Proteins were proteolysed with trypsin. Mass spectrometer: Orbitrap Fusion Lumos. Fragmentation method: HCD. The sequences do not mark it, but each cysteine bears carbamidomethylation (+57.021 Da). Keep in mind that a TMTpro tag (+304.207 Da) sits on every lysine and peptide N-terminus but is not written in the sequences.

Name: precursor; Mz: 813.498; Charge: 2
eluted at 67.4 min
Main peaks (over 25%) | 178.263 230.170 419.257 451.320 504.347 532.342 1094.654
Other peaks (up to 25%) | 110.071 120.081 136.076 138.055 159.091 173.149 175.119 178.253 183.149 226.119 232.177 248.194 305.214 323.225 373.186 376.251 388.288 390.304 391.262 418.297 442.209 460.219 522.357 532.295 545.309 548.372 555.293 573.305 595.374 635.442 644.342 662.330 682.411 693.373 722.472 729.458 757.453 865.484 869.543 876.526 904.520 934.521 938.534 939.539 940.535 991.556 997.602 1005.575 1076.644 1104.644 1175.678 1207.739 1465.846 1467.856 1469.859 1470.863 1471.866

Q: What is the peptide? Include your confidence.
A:
  NIPQFSLAK (confidence 99%)

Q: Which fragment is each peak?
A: 451.320 y1 +K | 522.357 y2 +A | 635.442 y3 +L | 722.472 y4 +S | 869.543 y5 +F | 997.602 y6 +Q | 1094.654 y7 +P | 1207.739 y8 +I | 419.257 b1 +N | 532.342 b2 +I | 757.453 b4 +PQ | 904.520 b5 +F | 991.556 b6 +S | 1104.644 b7 +L | 1175.678 b8 +A | 1076.644 y7-H2O | 391.262 a1 | 504.347 a2 | 729.458 a4 | 876.526 a5 | 226.119 PQ internal | 373.186 PQF internal | 460.219 PQFS internal | 573.305 PQFSL internal | 644.342 PQFSLA internal | 120.081 immonium F | 305.214 cleaved tag

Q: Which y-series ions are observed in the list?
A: y1, y2, y3, y4, y5, y6, y7 and y8.

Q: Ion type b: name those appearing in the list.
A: b1, b2, b4, b5, b6, b7 and b8.

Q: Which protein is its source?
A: AFG1-like ATPase (Afg1l, Q3V384), residues 375 to 383.

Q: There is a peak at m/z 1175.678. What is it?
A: m/z 1175.678 is labelled b8, which refers to the first 8 residues (NIPQFSLA), charge 1+.